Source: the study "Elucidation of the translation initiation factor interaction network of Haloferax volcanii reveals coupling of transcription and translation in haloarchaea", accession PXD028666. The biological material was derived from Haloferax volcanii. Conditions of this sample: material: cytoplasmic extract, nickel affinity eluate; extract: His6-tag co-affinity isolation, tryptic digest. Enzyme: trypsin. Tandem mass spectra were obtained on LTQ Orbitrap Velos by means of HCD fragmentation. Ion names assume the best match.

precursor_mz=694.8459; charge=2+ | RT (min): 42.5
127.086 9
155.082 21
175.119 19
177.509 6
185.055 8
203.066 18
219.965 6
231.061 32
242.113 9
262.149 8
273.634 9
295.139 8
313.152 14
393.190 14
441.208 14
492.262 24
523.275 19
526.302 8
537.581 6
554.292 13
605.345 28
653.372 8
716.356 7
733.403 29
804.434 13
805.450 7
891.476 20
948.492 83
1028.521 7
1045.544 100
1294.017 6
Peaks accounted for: 175.119 y1 | 262.149 y2 | 393.190 y3 | 492.262 y4 | 605.345 y5 | 733.403 y6 | 804.434 y7 | 891.476 y8 | 948.492 y9 | 1045.544 y10 | 523.275 y10^2+ | 231.061 b2 | 1028.521 y10-NH3 | 203.066 a2 | 127.086 PG-CO internal | 155.082 PG internal | 242.113 PGS internal | 313.152 PGSA internal | 441.208 PGSAQ internal | 554.292 PGSAQI internal
Best match: DDLPGSAQIVMSR
Conf.: secure
Elemental formula: C57H97N17O21S
Theoretical neutral mass: 1387.6766 Da
Precursor mass error: +0.5 ppm
Matched intensity: 86%
Bond coverage: 11 of 12
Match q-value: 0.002
Order not shown by the fragments: none